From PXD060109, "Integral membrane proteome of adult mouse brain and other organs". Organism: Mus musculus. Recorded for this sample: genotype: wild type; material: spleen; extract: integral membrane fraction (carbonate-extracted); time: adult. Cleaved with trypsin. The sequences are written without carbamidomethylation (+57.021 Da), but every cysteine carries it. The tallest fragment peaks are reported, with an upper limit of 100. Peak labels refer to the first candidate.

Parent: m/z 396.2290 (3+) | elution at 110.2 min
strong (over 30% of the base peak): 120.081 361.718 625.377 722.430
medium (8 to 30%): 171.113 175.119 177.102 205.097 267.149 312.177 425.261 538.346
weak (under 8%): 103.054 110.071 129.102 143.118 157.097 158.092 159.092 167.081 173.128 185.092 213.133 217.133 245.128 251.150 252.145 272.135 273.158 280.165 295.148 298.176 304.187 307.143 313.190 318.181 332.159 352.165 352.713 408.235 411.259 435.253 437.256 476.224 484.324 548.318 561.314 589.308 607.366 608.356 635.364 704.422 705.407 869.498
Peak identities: 722.430 -> y5 | 361.718 -> y5++ | 869.498 -> y6 +F | 435.253 -> y6++ | 171.113 -> b2 +LG | 318.181 -> b3 +F | 129.102 -> y1-H2O | 705.407 -> y5-NH3 | 143.118 -> a2 | 177.102 -> internal GF-CO | 205.097 -> internal GF | 352.165 -> internal GFF | 120.081 -> immonium F
Best hit: LGFFKRQYK, probability 85%
Modified residues: none
Molecular formula: C58H87N15O12
Mass error: -0.6 ppm
Backbone bonds with an ion: 3 of 8
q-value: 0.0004
Measured neutral mass: 1185.665 Da
Residues whose order the peaks leave open: L1-G2, K5-K9